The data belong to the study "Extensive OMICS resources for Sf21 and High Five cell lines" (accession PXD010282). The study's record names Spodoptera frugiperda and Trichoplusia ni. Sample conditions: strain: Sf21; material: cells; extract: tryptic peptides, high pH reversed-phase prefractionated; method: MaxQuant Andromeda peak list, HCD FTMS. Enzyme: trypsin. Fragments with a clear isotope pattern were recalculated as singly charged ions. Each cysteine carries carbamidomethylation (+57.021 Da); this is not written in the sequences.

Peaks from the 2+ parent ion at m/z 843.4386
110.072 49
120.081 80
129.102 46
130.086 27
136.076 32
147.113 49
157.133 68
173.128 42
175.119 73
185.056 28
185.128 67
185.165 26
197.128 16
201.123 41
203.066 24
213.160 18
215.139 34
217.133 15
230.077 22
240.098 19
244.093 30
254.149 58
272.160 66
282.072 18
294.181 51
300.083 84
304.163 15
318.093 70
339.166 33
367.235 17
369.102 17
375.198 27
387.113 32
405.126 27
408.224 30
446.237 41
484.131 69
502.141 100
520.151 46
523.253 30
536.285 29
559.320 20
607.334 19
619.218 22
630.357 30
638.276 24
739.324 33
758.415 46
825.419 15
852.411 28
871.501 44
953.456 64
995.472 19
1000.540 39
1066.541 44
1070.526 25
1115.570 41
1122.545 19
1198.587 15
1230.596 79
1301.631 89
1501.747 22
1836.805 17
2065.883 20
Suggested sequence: LSALWDELQALAAER (0.40); alternatively LSLAWDELQALAAER (0.35)
Explained peaks (top candidate): 173.128 is a2; 175.119 is y1; 201.123 is b2; 254.149 is b3-18; 272.160 is b3; 304.163 is y2; 367.235 is b4-18; 375.198 is y3; 446.237 is y4; 559.320 is y5; 630.357 is y6; 758.415 is y7; 871.501 is y8; 1000.540 is y9; 1115.570 is y10